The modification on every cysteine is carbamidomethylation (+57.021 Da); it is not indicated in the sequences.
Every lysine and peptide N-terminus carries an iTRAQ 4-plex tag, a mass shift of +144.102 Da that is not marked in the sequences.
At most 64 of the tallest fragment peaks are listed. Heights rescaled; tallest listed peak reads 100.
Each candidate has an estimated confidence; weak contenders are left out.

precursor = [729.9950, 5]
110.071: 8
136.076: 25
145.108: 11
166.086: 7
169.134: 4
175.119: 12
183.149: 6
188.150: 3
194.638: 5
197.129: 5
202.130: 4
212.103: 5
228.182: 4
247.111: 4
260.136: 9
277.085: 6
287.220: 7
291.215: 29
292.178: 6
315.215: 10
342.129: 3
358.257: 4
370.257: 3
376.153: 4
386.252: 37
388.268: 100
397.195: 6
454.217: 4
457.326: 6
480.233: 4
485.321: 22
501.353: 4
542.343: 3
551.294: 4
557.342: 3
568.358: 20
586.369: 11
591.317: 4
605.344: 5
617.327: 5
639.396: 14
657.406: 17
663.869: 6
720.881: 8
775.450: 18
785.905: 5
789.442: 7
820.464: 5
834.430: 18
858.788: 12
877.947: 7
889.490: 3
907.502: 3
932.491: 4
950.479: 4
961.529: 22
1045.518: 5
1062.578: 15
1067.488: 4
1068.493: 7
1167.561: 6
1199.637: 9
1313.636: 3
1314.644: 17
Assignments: y1 (291.215), y2 (388.268), y2^2+ (194.638), y3 (501.353), b1 (202.130), b2 (315.215), b3 (386.252), b4 (485.321), b5 (586.369), b6 (657.406), b7 (820.464), b8 (907.502), b22^3+ (858.788), y2-18 (370.257), b5-18 (568.358), b6-18 (639.396), b8-18 (889.490), a2 (287.220), a3 (358.257), a4 (457.326), int PV-28 (169.134), int PV (197.129), int VM[+15.9949] (247.111), int M[+15.9949]E (277.085), int PED (342.129), int VM[+15.9949]E (376.153), Y immonium (136.076), whole tag (145.108)
Candidates, best first:
#1 GIAVTAYSPLGSPDRPYAKPEDPVVM[+15.9949]EIPK [90%]
PTMs: oxidation on M26
Chemical formula: C157[13C]9H265N38[15N]3O48S
Theoretical neutral mass: 3644.9489 Da
Mass error: -2.8 ppm
Intensity explained: 59%
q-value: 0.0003
Organism: Mus musculus
Observed mass: 3644.939 Da
Order not shown by the fragments: P9-D22, P23-E27

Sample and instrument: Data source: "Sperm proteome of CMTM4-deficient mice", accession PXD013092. This one is from Mus musculus. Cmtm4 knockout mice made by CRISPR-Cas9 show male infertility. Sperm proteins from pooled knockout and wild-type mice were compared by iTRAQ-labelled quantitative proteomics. Sample conditions: material: sperm; itraq mix: Cmtm4 knockout and wild type. Proteins were cut into peptides with trypsin. The instrument was Q Exactive.